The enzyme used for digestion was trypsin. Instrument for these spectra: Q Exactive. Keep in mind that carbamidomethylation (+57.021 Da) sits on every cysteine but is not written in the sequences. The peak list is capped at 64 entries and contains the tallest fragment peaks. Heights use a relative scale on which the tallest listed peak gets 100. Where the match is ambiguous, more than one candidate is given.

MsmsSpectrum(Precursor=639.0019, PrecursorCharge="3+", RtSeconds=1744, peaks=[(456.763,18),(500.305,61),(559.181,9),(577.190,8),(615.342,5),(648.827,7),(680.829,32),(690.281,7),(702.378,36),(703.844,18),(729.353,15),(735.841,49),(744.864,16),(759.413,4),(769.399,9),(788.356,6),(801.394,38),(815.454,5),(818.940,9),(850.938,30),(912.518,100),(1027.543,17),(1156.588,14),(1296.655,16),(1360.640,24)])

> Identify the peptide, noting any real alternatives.
TLVIQGM(ox)EDPISDPQKK
P(correct): 0.99

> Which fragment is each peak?
  456.763 y8++
  615.342 y5
  648.827 y12-CH4SO++
  680.829 y12++
  702.378 y6
  735.841 y13-H2O++
  744.864 y13++
  759.413 b7
  769.399 y14-CH4SO++
  801.394 y14++
  815.454 y7
  850.938 y15++
  912.518 y8
  1027.543 y9
  1156.588 y10
  1296.655 y12-CH4SO
  1360.640 y12

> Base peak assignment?
The ion at m/z 912.518 is y8, corresponding to the last 8 residues (PISDPQKK), charge 1+.

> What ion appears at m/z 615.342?
m/z 615.342 = y5; the last 5 residues (DPQKK), charge 1+.

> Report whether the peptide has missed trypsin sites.
1, C-terminal to K16.

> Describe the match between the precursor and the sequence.
+3.7 ppm, based on a calculated m/z of 638.9996.